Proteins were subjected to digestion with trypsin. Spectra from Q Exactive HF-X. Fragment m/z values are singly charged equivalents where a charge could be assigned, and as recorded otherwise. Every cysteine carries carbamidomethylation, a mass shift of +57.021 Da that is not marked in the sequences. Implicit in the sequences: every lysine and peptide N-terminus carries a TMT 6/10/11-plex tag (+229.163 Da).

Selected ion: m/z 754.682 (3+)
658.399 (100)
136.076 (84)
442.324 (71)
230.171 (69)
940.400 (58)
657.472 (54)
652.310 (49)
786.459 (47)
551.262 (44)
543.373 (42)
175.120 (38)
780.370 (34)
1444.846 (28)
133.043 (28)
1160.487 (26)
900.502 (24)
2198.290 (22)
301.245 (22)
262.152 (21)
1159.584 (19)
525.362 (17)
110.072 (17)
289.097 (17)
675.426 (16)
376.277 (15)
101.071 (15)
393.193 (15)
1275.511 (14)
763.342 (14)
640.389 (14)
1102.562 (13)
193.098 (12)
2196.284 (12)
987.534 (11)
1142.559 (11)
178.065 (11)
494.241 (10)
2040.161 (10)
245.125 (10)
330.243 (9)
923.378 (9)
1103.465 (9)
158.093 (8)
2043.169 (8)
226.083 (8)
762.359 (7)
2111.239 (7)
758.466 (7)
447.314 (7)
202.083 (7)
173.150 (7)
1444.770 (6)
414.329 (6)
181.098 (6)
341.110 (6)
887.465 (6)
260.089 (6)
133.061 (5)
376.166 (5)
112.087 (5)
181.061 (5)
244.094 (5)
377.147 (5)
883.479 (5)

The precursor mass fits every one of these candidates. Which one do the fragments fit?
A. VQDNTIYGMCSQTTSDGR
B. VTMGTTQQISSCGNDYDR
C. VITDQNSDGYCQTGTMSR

Answer: C (VITDQNSDGYCQTGTMSR).

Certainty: confident
Ions assigned: Q immonium (101.071), R-NH3 immonium (112.087), C(cam) immonium (133.043), Y immonium (136.076), y1-NH3 (158.093), y1 (175.120), int. NS (202.083), intact tag (230.171), int. DQ (244.094), y2-NH3 (245.125), int. SDG (260.089), y2 (262.152), int. CQ (289.097), a1 (301.245), y3-NH3 (376.166), y3 (393.193), a2 (414.329), b2 (442.324), y4 (494.241), b3-H2O (525.362), b3 (543.373), y5 (551.262), b4-H2O (640.389), y6 (652.310), b4 (658.399), a5 (758.466), y7-H2O (762.359), y7-NH3 (763.342), y7 (780.370), b5 (786.459), b6-NH3 (883.479), b6 (900.502), y8-NH3 (923.378), y8 (940.400), b7 (987.534), b8 (1102.562), y9 (1103.465), b9-NH3 (1142.559), b9 (1159.584), y10 (1160.487), y11 (1275.511)